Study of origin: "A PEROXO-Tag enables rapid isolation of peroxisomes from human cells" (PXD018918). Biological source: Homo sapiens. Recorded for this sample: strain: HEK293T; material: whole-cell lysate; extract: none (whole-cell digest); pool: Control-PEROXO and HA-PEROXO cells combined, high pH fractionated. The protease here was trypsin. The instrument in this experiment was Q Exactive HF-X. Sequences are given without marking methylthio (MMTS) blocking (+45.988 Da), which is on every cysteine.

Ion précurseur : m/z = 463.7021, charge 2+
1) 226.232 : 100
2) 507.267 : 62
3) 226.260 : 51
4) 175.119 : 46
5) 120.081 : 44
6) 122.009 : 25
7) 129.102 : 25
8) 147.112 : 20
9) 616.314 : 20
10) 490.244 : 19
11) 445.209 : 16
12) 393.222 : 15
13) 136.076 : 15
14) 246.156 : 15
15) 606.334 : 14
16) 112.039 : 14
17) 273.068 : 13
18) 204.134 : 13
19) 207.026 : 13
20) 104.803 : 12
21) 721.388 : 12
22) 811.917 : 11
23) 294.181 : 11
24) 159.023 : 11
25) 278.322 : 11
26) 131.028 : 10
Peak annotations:
120.08 immonium F
122.01 a1+
175.12 y1+
207.03 b2+
246.16 y2+
393.22 y3+
490.24 y4-NH3+
507.27 y4+
606.33 y5+
Peptide call: CGNVNFAR
Certainty: almost certain
Mods: only the fixed ones | Formula: C37H59N13O11S2 | Error: -0.2 ppm | From protein: Zinc finger Ran-binding domain-containing protein 2 (ZRANB2, O95218)